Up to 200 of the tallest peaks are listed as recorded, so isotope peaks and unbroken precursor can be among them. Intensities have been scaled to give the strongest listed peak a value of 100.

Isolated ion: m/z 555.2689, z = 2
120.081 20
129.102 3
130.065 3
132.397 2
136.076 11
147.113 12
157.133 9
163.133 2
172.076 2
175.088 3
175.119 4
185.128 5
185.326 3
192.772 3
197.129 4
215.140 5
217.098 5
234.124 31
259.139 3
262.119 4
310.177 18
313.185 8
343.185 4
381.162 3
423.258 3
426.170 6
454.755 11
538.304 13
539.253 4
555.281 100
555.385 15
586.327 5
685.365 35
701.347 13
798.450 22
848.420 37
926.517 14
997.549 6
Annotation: 147.11 -> y1 | 310.18 -> y2 | 423.26 -> y3 | 586.33 -> y4 | 701.35 -> y5 | 848.42 -> y6 | 262.12 -> b2 | 129.10 -> y1-H2O | 234.12 -> a2 | 539.25 -> int(FDYI) | 120.08 -> Imm-F | 136.08 -> Imm-Y
Peptide call: NFFDYIYK
Conf.: 0.99
PTMs: none
Molecular formula: C56H72N10O14
Theoretical neutral mass: 1108.5229 Da
Bond coverage: 6 of 7
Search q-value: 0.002
Species: Trichoplusia ni
Order not shown by the fragments: N1-F2

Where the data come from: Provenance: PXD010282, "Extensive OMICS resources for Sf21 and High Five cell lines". Species listed for the study: Spodoptera frugiperda and Trichoplusia ni. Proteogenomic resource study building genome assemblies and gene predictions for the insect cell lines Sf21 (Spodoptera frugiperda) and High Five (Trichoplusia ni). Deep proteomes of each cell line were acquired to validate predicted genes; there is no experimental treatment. The sample: strain: High Five; material: cells; extract: tryptic peptides, high pH reversed-phase prefractionated; method: MaxQuant Andromeda peak list, HCD FTMS. Digestion of the proteins employed trypsin. Multiply charged fragments may be listed at their singly charged m/z, since the data were charge-deconvoluted.